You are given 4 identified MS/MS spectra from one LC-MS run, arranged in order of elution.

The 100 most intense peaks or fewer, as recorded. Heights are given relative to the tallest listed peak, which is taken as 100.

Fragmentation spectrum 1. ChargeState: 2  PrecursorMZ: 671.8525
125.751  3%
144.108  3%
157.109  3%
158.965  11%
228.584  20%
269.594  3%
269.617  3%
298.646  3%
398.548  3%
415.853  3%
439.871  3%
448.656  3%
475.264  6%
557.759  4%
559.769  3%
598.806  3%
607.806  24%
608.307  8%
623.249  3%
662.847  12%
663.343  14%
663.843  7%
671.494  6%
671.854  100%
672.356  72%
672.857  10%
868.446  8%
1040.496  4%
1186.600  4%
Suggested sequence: RPPPAPHDGDRK
Conf.: probable, 90%
Peak labels: 475.264 y4; 598.806 b11 2+; 662.847 precursor-H2O 2+; 663.343 precursor-NH3 2+; 663.843 precursor-NH3 2+ 13C; 671.854 precursor 2+; 672.356 precursor 2+ 13C; 672.857 precursor 2+ 13C2; 868.446 b8; 1040.496 b10; 1186.600 y11

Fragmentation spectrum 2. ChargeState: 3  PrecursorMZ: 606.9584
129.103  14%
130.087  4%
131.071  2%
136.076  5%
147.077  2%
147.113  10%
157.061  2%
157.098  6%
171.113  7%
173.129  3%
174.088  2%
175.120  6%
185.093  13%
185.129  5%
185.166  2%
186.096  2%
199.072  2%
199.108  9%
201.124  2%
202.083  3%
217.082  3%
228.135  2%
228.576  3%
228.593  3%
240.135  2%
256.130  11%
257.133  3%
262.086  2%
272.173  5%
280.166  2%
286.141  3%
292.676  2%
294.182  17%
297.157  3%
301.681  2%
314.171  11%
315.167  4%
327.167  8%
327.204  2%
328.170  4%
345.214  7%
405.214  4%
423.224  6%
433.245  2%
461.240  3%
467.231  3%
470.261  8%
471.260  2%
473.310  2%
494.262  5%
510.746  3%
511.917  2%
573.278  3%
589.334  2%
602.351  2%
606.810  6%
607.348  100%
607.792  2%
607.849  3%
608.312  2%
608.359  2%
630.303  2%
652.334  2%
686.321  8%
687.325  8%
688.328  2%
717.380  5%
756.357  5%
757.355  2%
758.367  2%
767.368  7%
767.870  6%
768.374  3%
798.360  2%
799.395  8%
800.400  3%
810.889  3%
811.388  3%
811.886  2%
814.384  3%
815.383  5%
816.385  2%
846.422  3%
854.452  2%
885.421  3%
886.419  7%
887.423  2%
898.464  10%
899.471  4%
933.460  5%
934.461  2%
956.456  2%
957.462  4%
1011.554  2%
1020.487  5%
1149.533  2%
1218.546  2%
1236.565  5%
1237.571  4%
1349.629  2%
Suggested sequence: TPSPSLSESSEDEKPTK
Conf.: confident, 99%
Peak labels: 129.103 y1-H2O; 130.087 y1-NH3; 147.113 y1; 171.113 a2; 199.108 b2; 286.141 b3; 292.676 y5-H2O 2+; 301.681 y5 2+; 327.204 y3-H2O; 345.214 y3; 467.231 y8 2+; 473.310 y4; 510.746 y9 2+; 511.917 y14 3+; 573.278 y16 3+; 602.351 y5; 652.334 b7-H2O; 717.380 y6; 767.368 y14 2+; 767.870 y14 2+ 13C; 768.374 y14 2+ 13C2; 799.395 b8; 800.400 b8 13C; 810.889 y15 2+; 811.388 y15 2+ 13C; 811.886 y15 2+ 13C2; 846.422 y7; 886.419 b9; 887.423 b9 13C; 933.460 y8; 934.461 y8 13C; 1020.487 y9; 1149.533 y10; 1218.546 y11-H2O; 1236.565 y11; 1237.571 y11 13C

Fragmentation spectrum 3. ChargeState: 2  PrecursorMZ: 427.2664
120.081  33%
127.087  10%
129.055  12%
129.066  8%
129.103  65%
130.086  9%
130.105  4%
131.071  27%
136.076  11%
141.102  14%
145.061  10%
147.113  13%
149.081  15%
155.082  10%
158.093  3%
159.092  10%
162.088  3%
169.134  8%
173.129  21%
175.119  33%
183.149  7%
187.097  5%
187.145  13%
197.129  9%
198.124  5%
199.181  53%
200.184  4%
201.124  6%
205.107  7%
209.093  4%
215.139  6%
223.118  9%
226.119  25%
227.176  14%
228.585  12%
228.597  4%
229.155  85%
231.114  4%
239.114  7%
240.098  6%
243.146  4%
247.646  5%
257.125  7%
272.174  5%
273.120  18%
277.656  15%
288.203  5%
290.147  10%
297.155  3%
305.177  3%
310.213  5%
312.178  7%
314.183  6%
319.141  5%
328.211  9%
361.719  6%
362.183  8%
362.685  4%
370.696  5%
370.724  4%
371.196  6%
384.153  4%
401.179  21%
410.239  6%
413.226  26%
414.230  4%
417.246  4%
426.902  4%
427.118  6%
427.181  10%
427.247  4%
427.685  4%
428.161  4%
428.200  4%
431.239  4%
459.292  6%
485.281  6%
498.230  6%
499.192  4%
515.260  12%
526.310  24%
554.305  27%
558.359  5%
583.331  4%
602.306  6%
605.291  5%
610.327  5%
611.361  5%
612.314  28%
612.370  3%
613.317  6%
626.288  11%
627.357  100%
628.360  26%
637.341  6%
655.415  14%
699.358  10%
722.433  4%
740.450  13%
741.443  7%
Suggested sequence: LLTLTHR
Conf.: confident, 99%
Peak labels: 158.093 y1-NH3; 175.119 y1; 199.181 a2; 200.184 a2 13C; 227.176 b2; 305.177 y5-H2O 2+; 310.213 b3-H2O; 312.178 y2; 314.183 y5 2+; 361.719 y6-H2O 2+; 370.724 y6 2+; 413.226 y3; 414.230 y3 13C; 526.310 y4; 610.327 y5-NH3; 627.357 y5; 628.360 y5 13C; 722.433 y6-H2O

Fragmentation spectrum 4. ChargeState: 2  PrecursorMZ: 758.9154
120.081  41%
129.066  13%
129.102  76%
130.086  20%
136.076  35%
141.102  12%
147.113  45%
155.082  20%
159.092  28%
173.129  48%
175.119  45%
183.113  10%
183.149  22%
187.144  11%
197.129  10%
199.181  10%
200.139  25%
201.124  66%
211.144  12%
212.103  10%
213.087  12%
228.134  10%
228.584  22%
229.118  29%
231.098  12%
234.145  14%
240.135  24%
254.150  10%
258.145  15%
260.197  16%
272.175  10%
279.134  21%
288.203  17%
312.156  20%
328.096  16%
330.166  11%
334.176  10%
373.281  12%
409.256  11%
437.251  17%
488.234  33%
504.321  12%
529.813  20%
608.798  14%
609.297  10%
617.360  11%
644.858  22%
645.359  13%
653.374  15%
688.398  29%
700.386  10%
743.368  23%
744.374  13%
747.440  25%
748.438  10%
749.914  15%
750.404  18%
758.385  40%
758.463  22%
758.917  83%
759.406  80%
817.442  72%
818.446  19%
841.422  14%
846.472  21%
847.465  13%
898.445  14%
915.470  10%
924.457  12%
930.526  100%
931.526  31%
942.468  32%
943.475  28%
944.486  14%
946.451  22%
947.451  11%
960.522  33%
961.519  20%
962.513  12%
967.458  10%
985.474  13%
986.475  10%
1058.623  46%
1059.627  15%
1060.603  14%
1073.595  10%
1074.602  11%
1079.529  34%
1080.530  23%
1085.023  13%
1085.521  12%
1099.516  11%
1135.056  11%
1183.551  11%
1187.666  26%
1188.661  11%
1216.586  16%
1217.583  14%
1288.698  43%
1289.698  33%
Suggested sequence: DLTEKLEALESLR
Conf.: confident, 99%
Peak labels: 175.119 y1; 201.124 a2; 229.118 b2; 288.203 y2; 312.156 b3-H2O; 330.166 b3; 529.813 y9 2+; 617.360 y5; 644.858 y11 2+; 645.359 y11 2+ 13C; 688.398 y6; 700.386 b6; 749.914 precursor-H2O 2+; 750.404 precursor-NH3 2+; 758.917 precursor 2+; 817.442 y7; 818.446 y7 13C; 930.526 y8; 931.526 y8 13C; 1058.623 y9; 1059.627 y9 13C; 1187.666 y10; 1188.661 y10 13C; 1288.698 y11; 1289.698 y11 13C

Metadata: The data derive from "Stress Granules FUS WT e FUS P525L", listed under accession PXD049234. The sample analysed here came from Homo sapiens. The study characterises the protein content of stress granules in a neural human cell model carrying wild-type FUS or the ALS-linked FUS P525L mutant. Stress granules induced by arsenite were immunoprecipitated through GFP-tagged G3BP1, with beads-only controls, in triplicate. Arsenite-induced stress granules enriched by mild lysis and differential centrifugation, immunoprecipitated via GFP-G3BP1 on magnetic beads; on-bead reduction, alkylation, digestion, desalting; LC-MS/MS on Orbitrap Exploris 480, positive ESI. Sample conditions: material: stress granule immunoprecipitate; genotype: FUS P525L; treatment: anti-GFP pull-down (GFP-G3BP1); stress: sodium arsenite 0.5 mM. Peptides were produced with trypsin as the protease. Acquired on Orbitrap Exploris 480 with HCD.